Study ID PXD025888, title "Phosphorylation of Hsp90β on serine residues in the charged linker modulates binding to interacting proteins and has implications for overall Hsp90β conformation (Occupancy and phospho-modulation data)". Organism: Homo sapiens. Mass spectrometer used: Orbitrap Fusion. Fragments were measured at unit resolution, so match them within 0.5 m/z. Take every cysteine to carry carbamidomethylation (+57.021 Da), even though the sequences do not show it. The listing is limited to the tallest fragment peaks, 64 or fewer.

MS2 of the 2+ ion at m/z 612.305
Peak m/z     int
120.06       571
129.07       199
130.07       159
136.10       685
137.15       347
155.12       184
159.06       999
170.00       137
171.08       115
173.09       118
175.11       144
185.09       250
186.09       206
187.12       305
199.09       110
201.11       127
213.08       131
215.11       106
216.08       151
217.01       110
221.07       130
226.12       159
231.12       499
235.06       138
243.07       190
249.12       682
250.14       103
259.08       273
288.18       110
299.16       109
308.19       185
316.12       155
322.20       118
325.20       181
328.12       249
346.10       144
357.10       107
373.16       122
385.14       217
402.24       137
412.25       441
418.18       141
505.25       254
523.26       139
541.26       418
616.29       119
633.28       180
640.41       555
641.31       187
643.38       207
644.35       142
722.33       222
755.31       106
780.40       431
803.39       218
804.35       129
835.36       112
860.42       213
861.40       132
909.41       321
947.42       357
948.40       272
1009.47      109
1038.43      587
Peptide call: EFSGYVESGLK[+8.0142], 99%
Molecular formula: C49[13C]6H82N10[15N]2O19
Protein match: Annexin A7 (ANXA7, P20073)
Protein positions: 398-408
Organism: Homo sapiens
Order not shown by the fragments: E1-F2, G9-L10
Matched peaks: 136.10 [immonium Y], 249.12 [a(2)+], 120.06 [immonium F], 640.41 [y(6)+], 412.25 [y(4)+], 541.26 [y(5)+], 947.42 [y(9)+], 259.08 [b(2)-H2O+], 948.40 [y(9)+ M+1], 803.39 [y(7)+], 860.42 [y(8)+], 641.31 [y(6)+ M+1], 308.19 [y(3)-NH3+], 155.12 [y(1)+], 325.20 [y(3)+], 346.10 [b(3)-H2O+], 523.26 [y(5)-H2O+], 402.24 [y(7)++], 861.40 [y(8)+ M+1], 804.35 [y(7)+ M+1]